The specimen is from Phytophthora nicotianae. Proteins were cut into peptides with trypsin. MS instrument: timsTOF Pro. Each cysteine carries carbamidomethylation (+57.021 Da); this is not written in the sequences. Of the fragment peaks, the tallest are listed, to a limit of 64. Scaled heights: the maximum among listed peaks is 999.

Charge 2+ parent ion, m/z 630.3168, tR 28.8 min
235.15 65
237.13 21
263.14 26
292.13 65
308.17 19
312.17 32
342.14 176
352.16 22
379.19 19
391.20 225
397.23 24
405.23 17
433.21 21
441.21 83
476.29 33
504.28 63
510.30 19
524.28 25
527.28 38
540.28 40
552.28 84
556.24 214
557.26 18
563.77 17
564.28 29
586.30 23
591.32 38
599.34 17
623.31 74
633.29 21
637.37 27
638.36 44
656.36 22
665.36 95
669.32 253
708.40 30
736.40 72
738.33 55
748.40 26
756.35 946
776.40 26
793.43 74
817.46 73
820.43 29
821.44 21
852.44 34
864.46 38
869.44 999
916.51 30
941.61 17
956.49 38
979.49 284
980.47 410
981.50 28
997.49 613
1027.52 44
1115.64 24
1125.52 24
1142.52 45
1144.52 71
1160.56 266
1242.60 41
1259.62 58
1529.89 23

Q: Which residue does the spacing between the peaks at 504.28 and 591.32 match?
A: The spacing comes out at 87.04. That corresponds to serine (S), residue mass 87.03.

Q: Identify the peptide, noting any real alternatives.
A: VYQLSLDVHAD
Confidence in the match: firm, 99%

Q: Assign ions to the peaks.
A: 342.14 (y3), 441.21 (y4), 556.24 (y5), 669.32 (y6), 756.35 (y7), 869.44 (y8), 997.49 (y9), 1160.56 (y10), 263.14 (b2), 391.20 (b3), 504.28 (b4), 591.32 (b5), 979.49 (y9-H2O), 980.47 (y9-NH3), 235.15 (a2), 476.29 (a4), 1259.62 (precursor), 237.13 (int(VH)), 292.13 (int(YQ)), 308.17 (int(VHA)), 352.16 (int(DVH))

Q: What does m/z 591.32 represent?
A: The ion b5 accounts for m/z 591.32: the first 5 residues (VYQLS), charge 1+.

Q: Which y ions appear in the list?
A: y3, y4, y5, y6, y7, y8, y9 and y10.

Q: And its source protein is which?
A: Transmembrane protein (AM587_10009945, W2HJY0), residues 149 to 159 (shared; other genes: 1).

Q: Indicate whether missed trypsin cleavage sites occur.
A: None present.